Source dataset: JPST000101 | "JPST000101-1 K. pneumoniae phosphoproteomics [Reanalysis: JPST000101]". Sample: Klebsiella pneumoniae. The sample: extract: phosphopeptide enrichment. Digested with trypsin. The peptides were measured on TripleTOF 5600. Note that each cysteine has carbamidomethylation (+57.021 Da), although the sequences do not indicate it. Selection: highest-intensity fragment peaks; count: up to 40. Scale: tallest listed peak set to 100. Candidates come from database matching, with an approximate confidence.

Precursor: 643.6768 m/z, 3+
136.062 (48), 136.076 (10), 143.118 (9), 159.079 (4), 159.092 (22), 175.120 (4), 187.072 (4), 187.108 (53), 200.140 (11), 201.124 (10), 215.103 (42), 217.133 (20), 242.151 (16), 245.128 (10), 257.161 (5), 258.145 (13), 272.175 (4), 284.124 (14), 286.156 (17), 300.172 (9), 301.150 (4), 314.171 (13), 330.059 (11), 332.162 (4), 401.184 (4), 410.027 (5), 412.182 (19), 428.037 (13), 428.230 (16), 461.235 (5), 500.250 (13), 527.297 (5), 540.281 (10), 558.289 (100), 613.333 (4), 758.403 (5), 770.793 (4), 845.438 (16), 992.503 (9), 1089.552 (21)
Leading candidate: DVVWLQVPFSSLPGEQK, probability 0.99
Calculated mass: 1928.0044 Da | Mass error: +2.2 ppm | Share of listed intensity explained: 79% | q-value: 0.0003 | Observed mass: 1928.009 Da | Residues whose order the peaks leave open: D1-V2, Q6-V7, S11-L12, G14-K17
Fragment annotation: 461.235 [y4], 558.289 [y5], 758.403 [y7], 845.438 [y8], 992.503 [y9], 1089.552 [y10], 215.103 [b2], 314.171 [b3], 500.250 [b4], 613.333 [b5], 257.161 [y2-H2O], 258.145 [y2-NH3], 540.281 [y5-H2O], 187.108 [a2], 187.072 [int. GE], 201.124 [int. SL], 217.133 [int. PF-CO], 242.151 [int. LQ], 245.128 [int. PF], 272.175 [int. WL-CO], 284.124 [int. PGE], 286.156 [int. VW], 300.172 [int. WL], 332.162 [int. PFS], 412.182 [int. PGEQ], 428.230 [int. WLQ], 527.297 [int. VWLQ], 159.092 [W immonium]